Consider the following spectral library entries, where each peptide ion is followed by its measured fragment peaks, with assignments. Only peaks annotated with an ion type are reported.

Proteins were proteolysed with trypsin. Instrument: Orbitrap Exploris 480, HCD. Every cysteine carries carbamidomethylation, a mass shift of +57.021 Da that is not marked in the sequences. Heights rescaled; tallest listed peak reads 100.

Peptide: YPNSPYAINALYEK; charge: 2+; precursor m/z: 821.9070
129.1020:22[y1-H2O] 130.0862:14[y1-NH3] 136.0755:55[Y immonium] 147.1127:32[y1] 212.1028:31[int PN] 233.1281:36[a2] 258.1440:18[y2-H2O] 261.1229:31[b2]
276.1554:19[y2] 299.1344:36[int PNS] 375.1661:18[b3] 434.2023:20[a4] 439.2172:30[y3] 444.1880:10[b4-H2O] 462.1964:39[b4] 552.3048:10[y4]
591.3149:16[y10²⁺] 623.3439:8[y5] 625.8217:11[y11-H2O²⁺] 737.3830:24[y6] 740.3784:36[y13²⁺] 740.8759:40[y13²⁺ 13C] 812.9067:17[precursor-H2O²⁺] 813.3986:34[precursor-NH3²⁺]
850.4663:17[y7] 921.5042:22[y8] 1084.5665:18[y9] 1091.5096:10[b10] 1181.6195:100[y10] 1204.5997:9[b11] 1268.6510:34[y11] 1382.7006:30[y12]
Confidence: almost certain, 99%